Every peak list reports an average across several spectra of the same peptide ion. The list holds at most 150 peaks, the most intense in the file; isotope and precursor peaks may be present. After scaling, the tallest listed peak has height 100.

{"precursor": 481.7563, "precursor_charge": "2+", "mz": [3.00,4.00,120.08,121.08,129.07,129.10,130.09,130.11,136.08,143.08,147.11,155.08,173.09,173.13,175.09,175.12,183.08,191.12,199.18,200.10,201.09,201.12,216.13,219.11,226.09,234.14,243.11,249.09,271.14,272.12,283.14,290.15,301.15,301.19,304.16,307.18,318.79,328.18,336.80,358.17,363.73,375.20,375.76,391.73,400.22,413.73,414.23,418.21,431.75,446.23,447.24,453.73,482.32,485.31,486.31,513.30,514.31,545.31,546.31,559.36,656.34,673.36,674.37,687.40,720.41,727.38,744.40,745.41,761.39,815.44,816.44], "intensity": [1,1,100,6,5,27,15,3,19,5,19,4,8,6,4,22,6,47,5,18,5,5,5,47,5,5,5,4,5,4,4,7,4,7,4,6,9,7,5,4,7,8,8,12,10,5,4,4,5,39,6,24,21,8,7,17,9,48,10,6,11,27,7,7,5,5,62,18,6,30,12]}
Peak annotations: 120.08 imm. F, 121.08 imm. F 13C, 143.08 internal-AA, 173.09 internal-AE-CO, 175.12 y(1), 183.08 internal-AE-H2O, 191.12 a(2), 200.10 internal-AQ, 201.09 internal-AE, 219.11 b(2), 271.14 internal-AAQ, 272.12 internal-AAE, 290.15 b(3), 304.16 y(2), 328.18 y(6)-H2O^2, 358.17 y(3)-NH3, 375.20 y(3), 418.21 b(4), 446.23 y(4), 447.24 y(4) 13C, 545.31 y(5), 546.31 y(5) 13C, 656.34 y(6)-NH3, 673.36 y(6), 674.37 y(6) 13C, 727.38 y(7)-NH3, 744.40 y(7), 745.41 y(7) 13C, 815.44 y(8), 816.44 y(8) 13C
Top hit: FAAQVAAER (99%)
Modified residues: none
Elemental formula: C42H67N13O13
Theoretical neutral mass: 961.4981 Da
Bond coverage: 8 of 8
Species: Escherichia coli
Order not fixed by the main ion series: none

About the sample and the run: Sampled organism(s): Escherichia coli. Method used for fragmentation: HCD.